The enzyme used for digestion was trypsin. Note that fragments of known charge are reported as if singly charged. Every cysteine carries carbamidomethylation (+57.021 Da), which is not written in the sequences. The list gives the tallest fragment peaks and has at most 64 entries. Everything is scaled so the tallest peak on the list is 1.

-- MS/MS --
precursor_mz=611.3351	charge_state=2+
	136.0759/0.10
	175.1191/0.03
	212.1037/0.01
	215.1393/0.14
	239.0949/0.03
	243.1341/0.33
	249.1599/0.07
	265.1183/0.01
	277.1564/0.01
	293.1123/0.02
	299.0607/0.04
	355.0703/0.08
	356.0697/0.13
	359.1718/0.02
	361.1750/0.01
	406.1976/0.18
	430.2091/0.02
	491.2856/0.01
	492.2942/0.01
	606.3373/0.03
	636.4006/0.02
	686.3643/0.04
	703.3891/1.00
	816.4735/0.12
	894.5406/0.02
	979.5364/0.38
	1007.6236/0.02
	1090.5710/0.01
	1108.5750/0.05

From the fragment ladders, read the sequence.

The precursor at m/z 611.3351, charge 2+, has a neutral mass of 1220.656 Da.

The y series goes from the C-terminus, and its starting value is water plus a proton (19.018):
y1 175.1191: +156.1013 = R
y? 492.2942: +317.1751 = an open gap
y? 606.3373: +114.0431 = N
y? 703.3891: +97.0518 = P
y? 816.4735: +113.0844 = L/I
y? 979.5364: +163.0629 = Y
y? 1108.5750: +129.0386 = E
The last y ion falls 113.09 short of MH+, which corresponds to L/I

b ions, from the N-terminus, starting at a proton (1.007):
b2 243.1341: +242.1268 = a gap that could be E + L/I, or K + N
b3 406.1976: +163.0635 = Y

Combined: LEYLPN[317.1751]R. These steps give only the mass of each gap. L stands for leucine or isoleucine, which have the same mass.

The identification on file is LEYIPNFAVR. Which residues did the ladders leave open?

317.1751 = FAV (calculated 317.174)
Whole peptide: calculated 1220.655 Da, measured 1220.656.

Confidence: almost certain, 99%
Fragment matches:
703.3891: y(6)
979.5364: y(8)
243.1341: b(2)
406.1976: b(3)
215.1393: a(2)
816.4735: y(7)
136.0759: Y immonium
249.1599: int YI-CO
1108.5750: y(9)
686.3643: y(6)-NH3
606.3373: y(5)
175.1191: y(1)
430.2091: int PNFA
293.1123: int EY
359.1718: int PNF
492.2942: y(4)
212.1037: int PN
277.1564: int YI
265.1183: int EY-CO
1090.5710: y(9)-H2O